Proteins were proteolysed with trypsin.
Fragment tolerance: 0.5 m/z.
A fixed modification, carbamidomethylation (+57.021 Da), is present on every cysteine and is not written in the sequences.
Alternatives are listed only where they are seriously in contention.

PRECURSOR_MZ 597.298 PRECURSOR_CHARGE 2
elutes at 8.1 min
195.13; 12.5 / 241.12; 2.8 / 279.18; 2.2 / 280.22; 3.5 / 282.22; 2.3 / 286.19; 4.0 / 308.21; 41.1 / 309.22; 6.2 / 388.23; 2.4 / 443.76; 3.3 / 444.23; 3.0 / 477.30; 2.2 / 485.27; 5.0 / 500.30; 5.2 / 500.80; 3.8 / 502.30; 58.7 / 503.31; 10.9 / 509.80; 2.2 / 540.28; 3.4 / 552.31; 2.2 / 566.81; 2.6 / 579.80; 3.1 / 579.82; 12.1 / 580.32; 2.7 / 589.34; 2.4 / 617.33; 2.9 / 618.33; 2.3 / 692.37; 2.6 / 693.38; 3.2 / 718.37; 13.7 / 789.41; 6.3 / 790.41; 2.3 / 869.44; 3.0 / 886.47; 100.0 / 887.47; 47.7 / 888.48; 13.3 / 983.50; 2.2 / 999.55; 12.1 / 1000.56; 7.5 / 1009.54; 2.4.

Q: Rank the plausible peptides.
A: GHLPATDPTER - 0.99

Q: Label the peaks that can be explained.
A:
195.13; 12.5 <b2> / 241.12; 2.8 <unassigned> / 279.18; 2.2 <unassigned> / 280.22; 3.5 <a3> / 282.22; 2.3 <unassigned> / 286.19; 4.0 <y2-H2O> / 308.21; 41.1 <b3> / 309.22; 6.2 <unassigned> / 388.23; 2.4 <unassigned> / 443.76; 3.3 <y8^2+> / 444.23; 3.0 <unassigned> / 477.30; 2.2 <unassigned> / 485.27; 5.0 <y4-NH3> / 500.30; 5.2 <y9^2+> / 500.80; 3.8 <unassigned> / 502.30; 58.7 <y4> / 503.31; 10.9 <y4 13C> / 509.80; 2.2 <unassigned> / 540.28; 3.4 <unassigned> / 552.31; 2.2 <unassigned> / 566.81; 2.6 <unassigned> / 579.80; 3.1 <unassigned> / 579.82; 12.1 <unassigned> / 580.32; 2.7 <unassigned> / 589.34; 2.4 <unassigned> / 617.33; 2.9 <y5> / 618.33; 2.3 <unassigned> / 692.37; 2.6 <b7> / 693.38; 3.2 <unassigned> / 718.37; 13.7 <y6> / 789.41; 6.3 <unassigned> / 790.41; 2.3 <unassigned> / 869.44; 3.0 <y8-NH3> / 886.47; 100.0 <y8> / 887.47; 47.7 <y8 13C> / 888.48; 13.3 <unassigned> / 983.50; 2.2 <unassigned> / 999.55; 12.1 <y9> / 1000.56; 7.5 <y9 13C> / 1009.54; 2.4 <unassigned>.